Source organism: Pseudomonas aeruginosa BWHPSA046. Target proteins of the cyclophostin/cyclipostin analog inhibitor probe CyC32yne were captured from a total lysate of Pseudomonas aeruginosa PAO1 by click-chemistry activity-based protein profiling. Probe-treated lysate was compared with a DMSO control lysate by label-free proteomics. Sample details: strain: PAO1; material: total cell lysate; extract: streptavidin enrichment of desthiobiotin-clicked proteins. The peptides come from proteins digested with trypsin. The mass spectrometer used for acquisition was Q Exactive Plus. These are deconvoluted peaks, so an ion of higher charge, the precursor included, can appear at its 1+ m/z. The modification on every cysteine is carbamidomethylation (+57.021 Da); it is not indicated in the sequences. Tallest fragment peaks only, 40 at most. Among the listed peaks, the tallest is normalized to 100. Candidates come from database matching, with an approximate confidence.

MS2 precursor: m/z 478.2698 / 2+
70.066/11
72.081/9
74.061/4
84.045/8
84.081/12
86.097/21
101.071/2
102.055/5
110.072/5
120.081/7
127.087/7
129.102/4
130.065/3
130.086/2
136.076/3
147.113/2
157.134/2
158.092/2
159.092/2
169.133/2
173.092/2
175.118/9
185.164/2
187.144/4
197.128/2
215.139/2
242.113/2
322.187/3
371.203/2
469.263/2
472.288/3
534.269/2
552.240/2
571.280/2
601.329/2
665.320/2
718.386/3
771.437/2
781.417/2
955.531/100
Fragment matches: y1 175.12; y4 472.29; y5 601.33; y7 771.44; b5 571.28; b7 781.42; y1-NH3 158.09; precursor-H2O²⁺ 469.26; precursor 955.53; P immonium 70.07; V immonium 72.08; E-H2O immonium 84.05; L/I immonium 86.10; E immonium 102.06
Putative peptide: (fo)-RAVESPLR (confidence 70%)
Measured neutral mass: 954.525 Da